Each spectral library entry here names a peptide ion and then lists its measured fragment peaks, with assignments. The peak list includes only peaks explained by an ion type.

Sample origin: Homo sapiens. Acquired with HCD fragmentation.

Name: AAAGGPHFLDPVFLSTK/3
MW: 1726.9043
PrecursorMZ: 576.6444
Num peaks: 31
115.088 62 a2
120.082 20 Imm-F
129.103 10 y1-H2O
130.087 5 y1-NH3
143.083 64 b2
147.114 12 y1
169.135 8 internal PV-CO
197.130 5 internal PV
214.121 7 b3
230.151 4 y2-H2O
235.122 5 internal PH
248.162 13 y2
335.195 26 y3
349.164 5 internal GGPH
396.239 14 y7 2+
448.280 16 y4
595.349 40 y5
652.361 5 y11 2+
694.419 9 y6
700.885 7 y12 2+
729.395 6 y13 2+
757.909 35 y14 2+
784.425 8 y15-H2O 2+
791.471 42 y7
793.427 100 y15 2+
828.944 21 y16 2+
829.448 26 y16 2+ isotope
906.499 13 y8
937.459 17 b10
1019.587 15 y9
1166.653 12 y10
Match probability: 99%